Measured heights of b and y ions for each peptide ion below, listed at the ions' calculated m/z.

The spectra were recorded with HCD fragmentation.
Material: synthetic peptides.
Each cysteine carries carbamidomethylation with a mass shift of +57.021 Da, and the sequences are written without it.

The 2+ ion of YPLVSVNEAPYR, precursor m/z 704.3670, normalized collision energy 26
175.119 24 y1
261.123 263 b2
338.182 6 y2
374.207 312 b3
435.235 137 y3
468.233 3 y8++
473.276 271 b4
506.272 158 y4
517.767 16 y9++
560.308 46 b5
574.309 24 y10++
622.835 606 y11++
635.315 63 y5
659.376 29 b6
749.358 276 y6
773.419 13 b7
848.426 177 y7
902.462 31 b8
935.458 999 y8
973.499 24 b9
1034.526 448 y9
1070.552 5 b10
1147.611 313 y10
1233.615 4 b11
1244.663 44 y11

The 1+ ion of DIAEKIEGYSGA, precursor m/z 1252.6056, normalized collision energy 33
147.076 9 y2
229.118 593 b2
234.108 44 y3
300.155 985 b3
397.172 21 y4
429.198 877 b4
454.193 21 y5
557.293 311 b5
583.236 33 y6
670.377 999 b6
696.320 38 y7
799.420 455 b7
824.415 206 y8
856.441 131 b8
953.457 74 y9
1019.504 104 b9
1024.495 58 y10
1106.536 45 b10
1137.579 18 y11
1163.558 20 b11

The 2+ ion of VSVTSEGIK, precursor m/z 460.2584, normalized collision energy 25
147.113 32 y1
187.108 489 b2
260.197 6 y2
286.176 21 b3
317.218 53 y3
317.674 5 y6++
367.208 125 y7++
387.224 31 b4
410.724 20 y8++
446.261 23 y4
533.293 191 y5
634.341 784 y6
660.320 4 b7
733.409 999 y7
773.404 2 b8
820.441 978 y8

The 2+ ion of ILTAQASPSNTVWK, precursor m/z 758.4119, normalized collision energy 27
147.113 470 y1
227.175 590 b2
328.223 379 b3
333.192 342 y2
399.260 147 b4
527.319 163 b5
559.285 143 y10++
598.356 141 b6
645.328 146 y12++
701.870 107 y13++
734.383 55 y6
831.436 923 y7
918.468 999 y8
989.505 970 y9
1117.564 498 y10
1183.632 62 b12
1188.601 328 y11
1289.648 461 y12

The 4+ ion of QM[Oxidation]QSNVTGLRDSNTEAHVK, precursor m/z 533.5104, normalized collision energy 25
147.113 67 y1
246.181 49 y2
276.101 30 b2
342.687 63 y6++
443.225 31 y8++
454.277 124 y4
476.579 154 y13+++
509.602 30 y14+++
576.627 41 y16+++
583.320 70 y5
605.235 334 b5
619.313 37 y17+++
629.287 38 b17+++
635.331 34 y11++
663.842 908 y12++
684.367 45 y6
704.303 50 b6
714.365 999 y13++
724.333 68 b13++
763.900 63 y14++
864.437 35 y16++